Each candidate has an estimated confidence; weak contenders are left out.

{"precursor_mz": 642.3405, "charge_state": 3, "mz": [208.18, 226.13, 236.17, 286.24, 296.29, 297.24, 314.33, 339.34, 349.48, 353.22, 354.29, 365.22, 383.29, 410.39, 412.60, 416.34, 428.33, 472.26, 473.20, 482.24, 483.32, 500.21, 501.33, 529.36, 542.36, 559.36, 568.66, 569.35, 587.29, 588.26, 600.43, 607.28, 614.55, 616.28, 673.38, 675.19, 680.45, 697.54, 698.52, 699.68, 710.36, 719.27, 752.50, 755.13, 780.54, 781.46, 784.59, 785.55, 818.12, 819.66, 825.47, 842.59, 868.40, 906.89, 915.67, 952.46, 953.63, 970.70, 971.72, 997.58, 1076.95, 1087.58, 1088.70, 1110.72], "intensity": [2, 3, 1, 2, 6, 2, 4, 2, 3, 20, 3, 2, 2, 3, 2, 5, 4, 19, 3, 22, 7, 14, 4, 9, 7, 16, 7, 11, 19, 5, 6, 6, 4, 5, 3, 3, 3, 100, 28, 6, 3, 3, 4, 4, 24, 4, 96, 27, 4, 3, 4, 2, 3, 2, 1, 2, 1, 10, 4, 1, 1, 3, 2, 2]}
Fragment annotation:
mz,ion
416.34,y3
383.29,y6^2+
500.21,y12^3+
784.59,y13^2+
842.59,y14^2+
428.33,b4
472.26,b8^2+
697.54,b12^2+
600.43,y5-H2O
Possible peptides:
#1 [+57.0215]-LADAVRFLGC[+57.0215]FSDLRK (20%)
#2 LAD[+57.0215]AVRFLGC[+57.0215]FSDLRK (5%)
The site of the modification is ambiguous.
Measured neutral mass: 1924.000 Da

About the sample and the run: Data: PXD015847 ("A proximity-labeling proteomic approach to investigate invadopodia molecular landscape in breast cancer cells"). Sample source (organism): Homo sapiens. The enzyme used for digestion was trypsin. Measured on LTQ Orbitrap Velos. Fragment m/z values are accurate only to about 0.5.